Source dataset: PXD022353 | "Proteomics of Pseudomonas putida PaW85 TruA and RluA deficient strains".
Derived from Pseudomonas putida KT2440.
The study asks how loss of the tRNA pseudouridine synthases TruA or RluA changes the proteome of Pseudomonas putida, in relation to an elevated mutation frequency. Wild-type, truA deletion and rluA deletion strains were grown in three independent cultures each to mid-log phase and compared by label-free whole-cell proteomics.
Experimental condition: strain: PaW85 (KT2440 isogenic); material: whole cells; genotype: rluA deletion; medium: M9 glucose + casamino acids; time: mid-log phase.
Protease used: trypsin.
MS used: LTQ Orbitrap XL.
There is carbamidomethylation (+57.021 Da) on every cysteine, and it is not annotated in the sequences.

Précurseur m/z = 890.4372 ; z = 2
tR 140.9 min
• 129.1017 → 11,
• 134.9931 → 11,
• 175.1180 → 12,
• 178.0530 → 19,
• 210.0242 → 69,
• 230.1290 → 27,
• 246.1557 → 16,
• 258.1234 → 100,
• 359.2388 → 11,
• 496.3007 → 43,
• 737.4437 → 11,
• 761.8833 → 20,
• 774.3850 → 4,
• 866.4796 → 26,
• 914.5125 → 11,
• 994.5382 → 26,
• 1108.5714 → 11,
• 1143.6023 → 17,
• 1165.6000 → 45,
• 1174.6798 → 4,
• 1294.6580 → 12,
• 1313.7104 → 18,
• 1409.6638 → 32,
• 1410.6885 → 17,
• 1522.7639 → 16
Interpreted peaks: b2 258.1234 | y12 1165.6000 | y4 496.3007 | y14 1409.6638 | a2 230.1290 | y10 994.5382 | y8 866.4796 | y15++ 761.8833 | y2 246.1557 | y15 1522.7639 | y13 1294.6580 | y1 175.1180 | y11 1108.5714 | y3 359.2388 | y7 737.4437
Best hit: AWLDEGNGAEAAVHLAR, 99%
Chemical formula: C77H118N24O25 | Monoisotopic mass: 1778.8700 Da | Error: -5.7 ppm | Matched intensity: 69% | Bonds covered: 12 of 16 | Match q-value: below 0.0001 | Species: Pseudomonas putida | Neutral mass: 1778.860 Da | Order not shown by the fragments: A1-W2, G8-A9, A11-V13